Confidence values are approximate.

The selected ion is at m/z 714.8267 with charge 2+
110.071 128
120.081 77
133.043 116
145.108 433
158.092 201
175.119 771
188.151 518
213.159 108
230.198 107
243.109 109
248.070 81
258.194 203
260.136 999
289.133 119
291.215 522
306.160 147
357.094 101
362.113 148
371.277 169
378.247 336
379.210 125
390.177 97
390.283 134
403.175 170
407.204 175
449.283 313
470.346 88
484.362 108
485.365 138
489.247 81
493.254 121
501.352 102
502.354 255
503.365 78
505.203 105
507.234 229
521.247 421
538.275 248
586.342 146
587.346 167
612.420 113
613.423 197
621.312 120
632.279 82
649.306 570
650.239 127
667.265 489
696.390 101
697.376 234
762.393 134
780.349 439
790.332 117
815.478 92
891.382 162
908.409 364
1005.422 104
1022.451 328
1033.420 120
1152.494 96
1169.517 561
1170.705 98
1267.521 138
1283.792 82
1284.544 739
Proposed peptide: [iTRAQ4plex]-DFNQIC[Carbamidomethyl]SNMR [99%]
Elemental formula: C55[13C]3H93N18[15N]O19S2
Calculated monoisotopic mass: 1427.6408 Da
Matched intensity: 57%
Backbone bonds with an ion: 8 of 9
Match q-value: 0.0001
Source protein: Mitochondrial-processing peptidase subunit beta (Pmpcb, Q9CXT8)
Measured neutral mass: 1427.639 Da
Fragment matches:
260.136	b1
175.119	y1
649.306	b4
1169.517	y9
667.265	y5
780.349	y6
145.108	intact tag
521.247	b3
908.409	y7
1022.451	y8
507.234	y4
158.092	y1-NH3
407.204	b2
403.175	y3-NH3
891.382	y7-NH3
362.113	int. C[Carbamidomethyl]SN
306.160	y2
762.393	b5
650.239	y5-NH3
379.210	a2
493.254	a3
621.312	a4
289.133	y2-NH3
133.043	imm C(cam)
243.109	int. NQ
1005.422	y8-NH3
390.177	int. FNQ
1152.494	y9-NH3
632.279	b4-NH3
248.070	int. C[Carbamidomethyl]S
120.081	imm F

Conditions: The sample originates from Mus musculus. Sample conditions: material: sperm; itraq mix: Cmtm4 knockout and wild type. The protease here was trypsin. The spectra were recorded on Q Exactive.